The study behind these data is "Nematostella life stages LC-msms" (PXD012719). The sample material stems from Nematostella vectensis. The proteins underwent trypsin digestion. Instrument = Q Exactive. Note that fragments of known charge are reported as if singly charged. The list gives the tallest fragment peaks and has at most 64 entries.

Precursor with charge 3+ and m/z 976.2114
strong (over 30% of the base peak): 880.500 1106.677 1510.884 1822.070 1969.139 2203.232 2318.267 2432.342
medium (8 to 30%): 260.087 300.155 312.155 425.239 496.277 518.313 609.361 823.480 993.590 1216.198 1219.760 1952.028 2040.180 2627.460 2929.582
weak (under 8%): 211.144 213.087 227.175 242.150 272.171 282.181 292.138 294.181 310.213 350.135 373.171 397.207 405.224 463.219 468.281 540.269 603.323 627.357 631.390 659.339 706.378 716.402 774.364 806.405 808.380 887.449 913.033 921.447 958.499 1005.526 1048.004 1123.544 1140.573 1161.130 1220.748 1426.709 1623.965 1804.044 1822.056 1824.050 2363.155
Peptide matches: {"LADPVLDYAFPTLPGHILIGPVNIQPR": "99%"}
Elemental formula: C138H216N34O36 | Theoretical neutral mass: 2925.6116 Da | Mass error: +0.2 ppm | Share of listed intensity explained: 78% | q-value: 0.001 | From protein: Glucuronosyltransferase (NEMVEDRAFT_v1g111143, A7SAP9) | Residues: 115-141 | Measured neutral mass: 2925.612 Da | Cleavage: one end was not made by the enzyme | Order not shown by the fragments: L1-D3, P11-T12, P14-H16, P21-V22, N23-Q25, P26-R27
Peaks accounted for: [(211.144, "LP internal"), (213.087, "DP internal"), (227.175, "IL internal"), (242.150, "IQ internal"), (272.171, "y2"), (292.138, "PGH internal"), (300.155, "b3"), (310.213, "PVL internal"), (312.155, "DPV internal"), (350.135, "DYA internal"), (397.207, "b4"), (405.224, "LPGH internal"), (425.239, "DPVL internal"), (463.219, "LDYA internal"), (468.281, "a5"), (496.277, "b5"), (603.323, "PTLPGH internal"), (609.361, "b6"), (627.357, "y5"), (631.390, "PGHILI internal"), (659.339, "PVLDYA internal"), (706.378, "b7-H2O"), (823.480, "y7"), (880.500, "y8"), (887.449, "b8"), (958.499, "b9"), (993.590, "y9"), (1106.677, "y10"), (1219.760, "y11"), (1510.884, "y14"), (1623.965, "y15"), (1804.044, "y17-H2O"), (1822.070, "y17"), (1969.139, "y18"), (2040.180, "y19"), (2203.232, "y20"), (2318.267, "y21"), (2627.460, "y24")]